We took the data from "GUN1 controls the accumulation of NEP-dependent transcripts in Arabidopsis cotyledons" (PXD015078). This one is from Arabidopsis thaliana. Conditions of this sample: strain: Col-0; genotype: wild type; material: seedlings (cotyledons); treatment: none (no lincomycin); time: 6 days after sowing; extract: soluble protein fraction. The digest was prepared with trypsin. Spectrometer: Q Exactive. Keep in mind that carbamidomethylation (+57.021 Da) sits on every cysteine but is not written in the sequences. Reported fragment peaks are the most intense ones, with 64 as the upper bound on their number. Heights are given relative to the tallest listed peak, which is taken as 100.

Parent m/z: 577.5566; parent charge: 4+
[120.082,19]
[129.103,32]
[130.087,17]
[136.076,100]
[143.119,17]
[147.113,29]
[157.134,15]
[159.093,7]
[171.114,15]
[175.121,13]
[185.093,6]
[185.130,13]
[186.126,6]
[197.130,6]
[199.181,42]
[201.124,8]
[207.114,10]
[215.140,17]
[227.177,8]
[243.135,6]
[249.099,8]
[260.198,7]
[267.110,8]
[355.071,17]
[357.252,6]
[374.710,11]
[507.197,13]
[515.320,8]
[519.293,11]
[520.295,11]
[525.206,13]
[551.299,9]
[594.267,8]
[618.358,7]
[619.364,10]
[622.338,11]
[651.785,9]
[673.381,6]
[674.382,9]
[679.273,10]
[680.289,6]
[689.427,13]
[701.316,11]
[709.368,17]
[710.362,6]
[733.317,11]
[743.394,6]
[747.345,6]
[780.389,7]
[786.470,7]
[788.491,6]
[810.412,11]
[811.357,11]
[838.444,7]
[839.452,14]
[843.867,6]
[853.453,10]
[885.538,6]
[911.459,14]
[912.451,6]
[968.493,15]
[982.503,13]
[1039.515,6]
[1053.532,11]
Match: LIYAM(ox)NTHVHADHVTGTGLLK, probable, 90%
Mods: oxidation on M5; Calculated monoisotopic mass: 2306.1841 Da; Precursor error: +5.7 ppm; Matched intensity: 33%; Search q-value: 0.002; Measured neutral mass: 2306.197 Da; Order not shown by the fragments: Y3-H8, V9-H13, T15-L19
Peak annotations: 147.113 y1+ | 260.198 y2+ | 689.427 y7+ | 788.491 y8+ | 674.382 y13++ | 227.177 b2+ | 129.103 y1-H2O+ | 130.087 y1-NH3+ | 199.181 a2+ | 136.076 immonium Y